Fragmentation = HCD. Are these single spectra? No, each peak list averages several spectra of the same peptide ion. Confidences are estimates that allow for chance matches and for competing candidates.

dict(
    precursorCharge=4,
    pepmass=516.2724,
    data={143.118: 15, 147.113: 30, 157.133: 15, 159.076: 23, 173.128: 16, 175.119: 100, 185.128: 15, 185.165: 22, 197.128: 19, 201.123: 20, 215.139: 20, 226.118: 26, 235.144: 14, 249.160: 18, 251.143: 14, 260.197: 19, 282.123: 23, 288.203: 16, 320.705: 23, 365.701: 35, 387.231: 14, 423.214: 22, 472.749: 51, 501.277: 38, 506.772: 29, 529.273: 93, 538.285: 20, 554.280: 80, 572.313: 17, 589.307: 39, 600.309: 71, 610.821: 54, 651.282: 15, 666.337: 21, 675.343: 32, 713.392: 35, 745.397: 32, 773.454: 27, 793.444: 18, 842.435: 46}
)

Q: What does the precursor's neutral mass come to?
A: The neutral mass is 2061.060 Da, from (m/z − 1.00728) × 4.

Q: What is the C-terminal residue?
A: R (arginine).

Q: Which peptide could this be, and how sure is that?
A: SGREVALELYVDRGNLDR
Confidence: confident

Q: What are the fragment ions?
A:
* 157.133 = internal-AL-28
* 175.119 = y1
* 185.128 = internal-AL
* 365.701 = y6^2+
* 423.214 = y7^2+
* 472.749 = y8^2+
* 501.277 = a5
* 529.273 = b5
* 554.280 = y9^2+
* 572.313 = a6
* 600.309 = b6
* 610.821 = y10^2+
* 666.337 = y11-18^2+
* 675.343 = y11^2+
* 713.392 = b7
* 842.435 = b8

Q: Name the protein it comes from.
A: Aminopeptidase N (pepN, P04825), residues 205 to 222.